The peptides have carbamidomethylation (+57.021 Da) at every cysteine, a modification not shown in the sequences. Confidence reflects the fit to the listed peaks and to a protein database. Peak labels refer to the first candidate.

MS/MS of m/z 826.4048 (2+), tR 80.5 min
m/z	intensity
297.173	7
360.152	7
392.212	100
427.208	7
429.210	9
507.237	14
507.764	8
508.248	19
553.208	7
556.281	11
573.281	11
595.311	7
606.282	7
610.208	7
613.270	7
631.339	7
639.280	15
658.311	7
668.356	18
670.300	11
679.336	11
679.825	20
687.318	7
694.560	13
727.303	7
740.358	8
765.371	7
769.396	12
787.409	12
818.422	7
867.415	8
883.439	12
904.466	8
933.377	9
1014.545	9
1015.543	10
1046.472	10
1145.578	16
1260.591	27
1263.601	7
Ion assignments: 392.21 [y3] | 507.24 [y4] | 787.41 [b8] | 1014.55 [b10] | 1145.58 [b11] | 1260.59 [b12] | 668.36 [b7-H2O] | 769.40 [b8-H2O] | 883.44 [b9-H2O] | 360.15 [int IMD] | 1015.54 [b10 13C]
Peptide: TILGDSVTNIMDPLY
Reliability: fairly confident, 90%
Modifications: none | Monoisotopic mass: 1650.8175 Da | Share of listed intensity explained: 47% | Bonds covered: 4 of 14 | Neutral mass: 1650.795 Da

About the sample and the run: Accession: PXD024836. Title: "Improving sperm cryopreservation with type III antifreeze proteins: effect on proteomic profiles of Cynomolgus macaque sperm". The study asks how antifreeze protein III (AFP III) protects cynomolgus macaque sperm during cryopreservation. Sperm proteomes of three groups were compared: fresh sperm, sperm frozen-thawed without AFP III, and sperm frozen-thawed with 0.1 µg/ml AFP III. Sample details: organism: Macaca fascicularis; material: sperm. Protein digestion was performed with trypsin. The instrument in this experiment was timsTOF Pro.